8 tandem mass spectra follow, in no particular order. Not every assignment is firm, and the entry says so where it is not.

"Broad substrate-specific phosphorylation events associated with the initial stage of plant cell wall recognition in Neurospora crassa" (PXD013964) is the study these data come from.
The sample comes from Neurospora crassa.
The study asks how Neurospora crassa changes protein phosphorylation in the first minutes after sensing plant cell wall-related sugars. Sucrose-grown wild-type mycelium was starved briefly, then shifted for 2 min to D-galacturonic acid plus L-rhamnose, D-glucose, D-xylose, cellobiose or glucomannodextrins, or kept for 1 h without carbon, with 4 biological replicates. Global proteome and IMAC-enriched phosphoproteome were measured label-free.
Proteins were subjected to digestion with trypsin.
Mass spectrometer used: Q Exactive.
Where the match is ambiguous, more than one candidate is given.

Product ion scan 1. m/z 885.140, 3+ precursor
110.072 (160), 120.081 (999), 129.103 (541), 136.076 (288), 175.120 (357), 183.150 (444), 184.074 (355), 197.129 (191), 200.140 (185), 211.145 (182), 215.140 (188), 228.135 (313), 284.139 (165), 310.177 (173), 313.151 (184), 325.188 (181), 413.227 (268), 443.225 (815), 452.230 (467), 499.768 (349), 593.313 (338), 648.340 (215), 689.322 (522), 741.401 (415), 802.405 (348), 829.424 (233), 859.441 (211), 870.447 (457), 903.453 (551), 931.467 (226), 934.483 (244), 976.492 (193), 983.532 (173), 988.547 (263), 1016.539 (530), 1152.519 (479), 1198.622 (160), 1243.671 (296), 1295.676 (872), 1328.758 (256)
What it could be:
* RC(cam)PFGAITIINLPTNLESQITHR as its M+2 isotope: 0.98
Theoretical neutral mass: 2650.4013 Da
Interpreted peaks:
| m/z | ion |
|---|---|
| 120.08 | immonium F |
| 1295.68 | y11 |
| 443.23 | b8-H2O(2+) |
| 903.45 | b8 |
| 1016.54 | b9 |
| 689.32 | b6 |
| 452.23 | b8(2+) |
| 870.45 | y7 |
| 183.15 | internal LP-CO |
| 741.40 | y6 |
| 175.12 | y1 |
| 499.77 | b9-H2O(2+) |
| 802.41 | b7 |
| 228.14 | internal IN |
| 1243.67 | b11 |
| 413.23 | y3 |
| 988.55 | a9 |
| 648.34 | y11(2+) |
| 197.13 | internal IT-H2O |
| 215.14 | internal IT |
| 200.14 | internal IN-CO |
| 313.15 | internal PTN |
| 211.15 | internal LP |
| 325.19 | internal NLP |
| 983.53 | y8 |
| 1198.62 | y10 |
| 110.07 | immonium H |

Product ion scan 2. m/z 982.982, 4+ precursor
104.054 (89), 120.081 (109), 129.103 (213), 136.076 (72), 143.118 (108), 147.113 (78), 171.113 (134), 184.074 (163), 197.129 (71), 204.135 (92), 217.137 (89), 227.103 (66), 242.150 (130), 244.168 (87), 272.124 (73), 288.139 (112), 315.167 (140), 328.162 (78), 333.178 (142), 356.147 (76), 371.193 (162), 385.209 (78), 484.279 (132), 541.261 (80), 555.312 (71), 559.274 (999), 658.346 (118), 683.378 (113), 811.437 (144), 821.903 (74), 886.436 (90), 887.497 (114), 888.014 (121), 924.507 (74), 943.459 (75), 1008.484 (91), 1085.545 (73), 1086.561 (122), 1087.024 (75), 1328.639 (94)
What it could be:
* VAAEIAQQLEN(deam)GETGIMGVMIESNINEGNQKVPEEGK as its M+1 isotope: 0.55
* VAAEIAQQLENGETGIMGVMIESNINEGNQKVPEEGK as its M+2 isotope: 0.25
* VAAEIAQQLENGETGIMGVMIESN(deam)INEGNQKVPEEGK as its M+1 isotope: 0.05
A deamidated peptide is hard to tell from a heavier isotope of the unmodified one.
Interpreted peaks for the leading candidate:
| m/z | ion |
|---|---|
| 559.27 | y5 |
| 129.10 | y1-H2O |
| 371.19 | b4 |
| 811.44 | b8 |
| 333.18 | y3 |
| 315.17 | y3-H2O |
| 171.11 | b2 |
| 484.28 | b5 |
| 242.15 | b3 |
| 658.35 | y6 |
| 683.38 | b7 |
| 288.14 | internal MGV |
| 143.12 | a2 |
| 1328.64 | y12 |
| 204.14 | y2 |
| 1008.48 | y18(2+) |
| 886.44 | y16(2+) |
| 104.05 | immonium M |
| 541.26 | y5-H2O |
| 147.11 | y1 |
| 385.21 | y7-NH3(2+) |
| 328.16 | internal AQQ |
| 356.15 | internal PEE |
| 924.51 | b9 |
| 821.90 | y15(2+) |
| 272.12 | internal AAE |
| 1085.55 | y10 |
| 555.31 | b6 |
| 197.13 | internal VP |
| 227.10 | internal PE |

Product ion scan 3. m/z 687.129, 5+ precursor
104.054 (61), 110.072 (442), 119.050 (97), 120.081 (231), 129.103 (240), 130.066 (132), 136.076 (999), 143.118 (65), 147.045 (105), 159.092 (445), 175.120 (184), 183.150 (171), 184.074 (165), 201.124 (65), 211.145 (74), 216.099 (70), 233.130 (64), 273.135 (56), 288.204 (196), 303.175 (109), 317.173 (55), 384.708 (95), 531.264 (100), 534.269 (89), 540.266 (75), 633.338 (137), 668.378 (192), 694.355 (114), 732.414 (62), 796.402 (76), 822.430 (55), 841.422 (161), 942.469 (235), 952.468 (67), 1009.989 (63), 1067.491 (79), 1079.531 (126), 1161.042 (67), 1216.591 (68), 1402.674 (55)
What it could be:
* YPIEHGVVTNWDDMEKIWHHTFYNELR as its M+2 isotope: 0.90
* YPIEHGVVTN(deam)WDDMEKIWHHTFYNELR as its M+1 isotope: 0.10
A deamidated peptide is hard to tell from a heavier isotope of the unmodified one.
Theoretical neutral mass: 3428.6037 Da
Interpreted peaks for the leading candidate:
| m/z | ion |
|---|---|
| 136.08 | immonium Y |
| 159.09 | immonium W |
| 110.07 | immonium H |
| 942.47 | y7 |
| 120.08 | immonium F |
| 288.20 | y2 |
| 175.12 | y1 |
| 183.15 | internal PI-CO |
| 841.42 | y6 |
| 633.34 | internal PIEHGV |
| 1079.53 | y8 |
| 694.36 | y5 |
| 531.26 | y8-H2O(2+) |
| 534.27 | internal PIEHG |
| 1067.49 | y16(2+) |
| 796.40 | b7 |
| 540.27 | y8(2+) |
| 211.15 | internal PI |
| 216.10 | internal TN |
| 1216.59 | y9 |
| 952.47 | y14(2+) |
| 201.12 | internal VT |
| 233.13 | a2 |
| 1009.99 | y15(2+) |
| 104.05 | immonium M |
| 1402.67 | y10 |
| 822.43 | y12(2+) |

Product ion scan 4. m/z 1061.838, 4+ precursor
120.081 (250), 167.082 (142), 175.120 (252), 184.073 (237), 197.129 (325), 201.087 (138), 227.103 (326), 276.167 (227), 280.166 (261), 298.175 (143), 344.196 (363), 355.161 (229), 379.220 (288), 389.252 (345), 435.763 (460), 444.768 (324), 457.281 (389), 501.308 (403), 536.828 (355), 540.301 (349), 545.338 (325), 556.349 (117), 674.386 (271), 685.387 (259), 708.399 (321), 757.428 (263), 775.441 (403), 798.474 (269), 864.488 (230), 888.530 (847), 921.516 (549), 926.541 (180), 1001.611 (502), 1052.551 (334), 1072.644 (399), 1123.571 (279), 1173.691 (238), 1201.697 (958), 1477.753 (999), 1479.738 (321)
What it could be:
* RVLYAATLLAEPSLLEPVFLVEIQVPEQAMGGVYGVLTR as its M+2 isotope: 0.85
Theoretical neutral mass: 4241.3174 Da
Interpreted peaks:
| m/z | ion |
|---|---|
| 1477.75 | y14 |
| 1201.70 | b11 |
| 888.53 | b8 |
| 921.52 | y9 |
| 1001.61 | b9 |
| 435.76 | b8-H2O(2+) |
| 775.44 | b7 |
| 501.31 | b9(2+) |
| 1072.64 | b10 |
| 457.28 | internal PVFL |
| 344.20 | internal PVF |
| 536.83 | b10(2+) |
| 540.30 | internal PSLLE |
| 389.25 | y3 |
| 1052.55 | y10 |
| 227.10 | internal EP |
| 197.13 | internal PV |
| 545.34 | y5 |
| 444.77 | b8(2+) |
| 708.40 | y6 |
| 379.22 | b7-H2O(2+) |
| 1123.57 | y11 |
| 674.39 | b6 |
| 757.43 | b7-H2O |
| 280.17 | internal PSL-H2O |
| 685.39 | internal PVFLVE |
| 175.12 | y1 |
| 120.08 | b2-NH3(2+) |
| 1173.69 | a11 |
| 864.49 | y8 |
| 355.16 | internal PEQ |
| 276.17 | y2 |
| 298.18 | internal PSL |
| 201.09 | internal AE |
| 556.35 | internal PVFLV |

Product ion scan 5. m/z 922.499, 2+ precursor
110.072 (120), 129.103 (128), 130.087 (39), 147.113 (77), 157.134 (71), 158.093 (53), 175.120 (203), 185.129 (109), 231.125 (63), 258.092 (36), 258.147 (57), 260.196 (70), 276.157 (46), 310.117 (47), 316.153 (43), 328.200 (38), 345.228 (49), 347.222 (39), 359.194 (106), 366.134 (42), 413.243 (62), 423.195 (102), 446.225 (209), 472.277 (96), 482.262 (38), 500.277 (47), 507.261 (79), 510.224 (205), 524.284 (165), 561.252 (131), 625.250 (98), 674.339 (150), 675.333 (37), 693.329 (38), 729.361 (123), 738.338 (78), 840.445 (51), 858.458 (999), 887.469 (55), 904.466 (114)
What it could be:
* VKHGDIITIHPC(cam)PDIK as its M+1 isotope: 0.80
Interpreted peaks:
| m/z | ion |
|---|---|
| 129.10 | y1-H2O |
| 729.36 | y6 |
| 110.07 | immonium H |
| 472.28 | y4 |
| 147.11 | y1 |
| 260.20 | y2 |
| 840.45 | b15-NH3(2+) |
| 347.22 | b3-H2O |
| 130.09 | y1-NH3 |

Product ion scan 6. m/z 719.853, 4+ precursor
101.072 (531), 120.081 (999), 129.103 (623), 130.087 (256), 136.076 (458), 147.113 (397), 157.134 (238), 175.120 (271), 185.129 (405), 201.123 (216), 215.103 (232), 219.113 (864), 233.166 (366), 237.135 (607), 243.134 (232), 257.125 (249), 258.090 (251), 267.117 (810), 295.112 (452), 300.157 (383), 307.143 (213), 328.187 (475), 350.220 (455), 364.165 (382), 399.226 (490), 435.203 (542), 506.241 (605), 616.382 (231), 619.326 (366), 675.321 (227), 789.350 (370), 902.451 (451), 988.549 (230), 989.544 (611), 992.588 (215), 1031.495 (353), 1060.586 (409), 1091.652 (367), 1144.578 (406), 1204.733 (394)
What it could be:
* VDIALPC(cam)ATQN(deam)EVSKEEAEGLLAAGC(cam)K as its M+2 isotope: 0.55
* VDIALPC(cam)ATQNEVSKEEAEGLLAAGC(cam)K as its M+3 isotope: 0.20
* VDIALPC(cam)ATQ(deam)NEVSKEEAEGLLAAGC(cam)K as its M+2 isotope: 0.15
A deamidated peptide is hard to tell from a heavier isotope of the unmodified one.
Interpreted peaks for the leading candidate:
| m/z | ion |
|---|---|
| 129.10 | y1-H2O |
| 506.24 | y5 |
| 435.20 | y4 |
| 101.07 | immonium Q |
| 399.23 | b4 |
| 328.19 | b3 |
| 147.11 | y1 |
| 300.16 | internal DIA |
| 364.17 | y3 |
| 619.33 | y6 |
| 130.09 | y1-NH3 |
| 215.10 | b2 |
| 307.14 | y2 |

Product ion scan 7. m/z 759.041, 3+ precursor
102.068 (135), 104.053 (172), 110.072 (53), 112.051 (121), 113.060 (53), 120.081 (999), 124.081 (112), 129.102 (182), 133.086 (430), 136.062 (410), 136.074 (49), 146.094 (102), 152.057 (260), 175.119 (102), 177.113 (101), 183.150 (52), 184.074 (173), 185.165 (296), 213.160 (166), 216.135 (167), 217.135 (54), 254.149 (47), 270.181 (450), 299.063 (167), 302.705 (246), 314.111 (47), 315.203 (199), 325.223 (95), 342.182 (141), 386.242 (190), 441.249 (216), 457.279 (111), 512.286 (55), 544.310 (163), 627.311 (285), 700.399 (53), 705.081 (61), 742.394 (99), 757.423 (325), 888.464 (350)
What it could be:
* VLGMPPFVADFLMGGVSAAVS(ph)K as its M+2 isotope: 0.99
Theoretical neutral mass: 2272.1037 Da
Interpreted peaks:
| m/z | ion |
|---|---|
| 120.08 | immonium F |
| 270.18 | b3 |
| 888.46 | y10-H3PO4 |
| 757.42 | y9-H3PO4 |
| 185.17 | a2 |
| 627.31 | internal PPFVAD |
| 441.25 | internal PPFV |
| 315.20 | y3-H3PO4 |
| 386.24 | y4-H3PO4 |
| 129.10 | y1-H2O |
| 104.05 | immonium M |
| 216.14 | y2-H3PO4 |
| 213.16 | b2 |
| 544.31 | y6-H3PO4 |
| 342.18 | internal PPF |
| 457.28 | y5-H3PO4 |
| 742.39 | b7 |
| 512.29 | internal PPFVA |
| 700.40 | y8-H3PO4 |
| 314.11 | y2 |

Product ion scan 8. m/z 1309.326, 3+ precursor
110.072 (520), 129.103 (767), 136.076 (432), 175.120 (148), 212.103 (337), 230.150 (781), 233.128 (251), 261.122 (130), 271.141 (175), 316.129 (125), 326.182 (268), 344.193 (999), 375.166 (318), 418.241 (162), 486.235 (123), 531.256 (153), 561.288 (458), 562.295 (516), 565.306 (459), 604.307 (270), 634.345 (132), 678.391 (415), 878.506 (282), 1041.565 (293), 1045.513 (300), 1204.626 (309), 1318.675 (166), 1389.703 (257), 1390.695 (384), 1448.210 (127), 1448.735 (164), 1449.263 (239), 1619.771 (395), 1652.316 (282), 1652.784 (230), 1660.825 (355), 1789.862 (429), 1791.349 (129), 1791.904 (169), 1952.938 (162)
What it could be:
* TKNPYPNVDAHSGVLLQHYGLTEANYYTVLFGVSR as its M+2 isotope: 0.80
* TKNPYPNVDAHSGVLLQ(deam)HYGLTEANYYTVLFGVSR as its M+1 isotope: 0.05
A deamidated peptide is hard to tell from a heavier isotope of the unmodified one.
Interpreted peaks for the leading candidate:
| m/z | ion |
|---|---|
| 344.19 | b3 |
| 230.15 | b2 |
| 110.07 | immonium H |
| 565.31 | y5 |
| 136.08 | immonium Y |
| 678.39 | y6 |
| 1390.70 | y12 M+1 |
| 1660.83 | y30(2+) |
| 212.10 | internal NP |
| 375.17 | internal NPY |
| 1204.63 | y10 |
| 1045.51 | y18(2+) |
| 1041.57 | y9 |
| 1652.32 | y30-NH3(2+) |
| 878.51 | y8 |
| 604.31 | b5 |
| 326.18 | b3-H2O |
| 1389.70 | y12 |
| 233.13 | internal PY-CO |
| 1318.68 | y11 |
| 418.24 | y4 |
| 1952.94 | y17 |
| 175.12 | y1 |
| 261.12 | internal PY |